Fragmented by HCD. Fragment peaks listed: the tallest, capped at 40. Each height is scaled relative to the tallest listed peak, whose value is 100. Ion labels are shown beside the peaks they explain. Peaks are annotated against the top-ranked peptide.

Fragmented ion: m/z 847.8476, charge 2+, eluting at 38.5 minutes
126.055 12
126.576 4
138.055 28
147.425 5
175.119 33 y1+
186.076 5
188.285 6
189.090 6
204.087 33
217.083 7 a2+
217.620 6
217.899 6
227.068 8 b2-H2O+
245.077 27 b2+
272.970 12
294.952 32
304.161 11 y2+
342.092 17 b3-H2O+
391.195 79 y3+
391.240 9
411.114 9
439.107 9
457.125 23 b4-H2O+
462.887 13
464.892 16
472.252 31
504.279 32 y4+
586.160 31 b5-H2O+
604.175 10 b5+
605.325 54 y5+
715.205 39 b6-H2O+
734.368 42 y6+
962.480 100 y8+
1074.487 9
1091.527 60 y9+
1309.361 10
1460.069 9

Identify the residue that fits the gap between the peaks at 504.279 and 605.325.
The peaks are 101.046 apart, matching threonine (T) with residue mass 101.048.

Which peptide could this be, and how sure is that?
EDDDEELDETLSER
Certainty: high

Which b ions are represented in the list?
b2 and b5.

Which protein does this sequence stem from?
Mitochondrial import receptor subunit TOM22 homolog (TOMM22, Q9NS69), residues 34 to 47.

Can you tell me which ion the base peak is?
The peak at m/z 962.480 comes from y8+, that is, the last 8 residues (LDETLSER), charge 1+.

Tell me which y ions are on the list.
y1, y2, y3, y4, y5, y6, y8 and y9.